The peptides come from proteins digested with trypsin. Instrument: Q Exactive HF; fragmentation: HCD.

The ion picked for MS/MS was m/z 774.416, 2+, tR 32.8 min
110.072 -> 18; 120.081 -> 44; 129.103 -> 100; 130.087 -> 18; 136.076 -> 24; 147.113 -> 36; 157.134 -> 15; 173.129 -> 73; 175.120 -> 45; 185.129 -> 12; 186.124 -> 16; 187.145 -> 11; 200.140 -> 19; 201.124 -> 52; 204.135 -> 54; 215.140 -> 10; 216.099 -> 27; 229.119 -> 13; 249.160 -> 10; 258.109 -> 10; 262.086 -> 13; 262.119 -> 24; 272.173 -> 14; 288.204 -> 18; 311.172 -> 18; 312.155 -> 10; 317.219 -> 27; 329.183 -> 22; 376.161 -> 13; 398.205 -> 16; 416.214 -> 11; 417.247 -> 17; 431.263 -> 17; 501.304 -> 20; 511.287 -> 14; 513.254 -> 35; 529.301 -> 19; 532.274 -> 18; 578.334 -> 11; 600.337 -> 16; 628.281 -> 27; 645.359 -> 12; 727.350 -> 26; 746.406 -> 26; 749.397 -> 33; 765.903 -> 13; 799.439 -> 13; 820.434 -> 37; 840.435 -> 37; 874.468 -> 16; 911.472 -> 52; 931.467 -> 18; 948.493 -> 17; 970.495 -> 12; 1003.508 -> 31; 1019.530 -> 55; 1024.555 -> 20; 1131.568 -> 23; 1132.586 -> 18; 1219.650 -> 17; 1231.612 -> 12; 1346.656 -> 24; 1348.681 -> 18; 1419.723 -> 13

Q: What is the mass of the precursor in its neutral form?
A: A neutral mass of 1546.817 Da follows from (m/z − 1.00728) × 2.

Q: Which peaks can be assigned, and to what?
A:
* 147.113 = y1
* 204.135 = y2
* 317.219 = y3
* 431.263 = y4
* 578.334 = y5
* 749.397 = y7
* 820.434 = y8
* 948.493 = y9
* 1019.530 = y10
* 1219.650 = y12
* 1348.681 = y13
* 1419.723 = y14
* 200.140 = b2
* 329.183 = b3
* 416.214 = b4
* 529.301 = b5
* 600.337 = b6
* 799.439 = b8
* 970.495 = b10
* 1231.612 = b12
* 129.103 = y1-H2O
* 130.087 = y1-NH3
* 186.124 = y2-H2O
* 931.467 = y9-NH3
* 311.172 = b3-H2O
* 312.155 = b3-NH3
* 398.205 = b4-H2O
* 511.287 = b5-H2O
* 501.304 = a5
* 765.903 = precursor-NH3²⁺
* 376.161 = internal-NFN
* 120.081 = immonium F

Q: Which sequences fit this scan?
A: KAESIAQAGNFNLGK (prob. 99%)

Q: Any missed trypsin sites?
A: 1, namely after K1.

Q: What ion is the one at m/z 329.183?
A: m/z 329.183 is identified as b3, representing the first 3 residues (KAE), charge 1+.

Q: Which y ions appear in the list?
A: y1, y2, y3, y4, y5, y7, y8, y9, y10, y12, y13 and y14.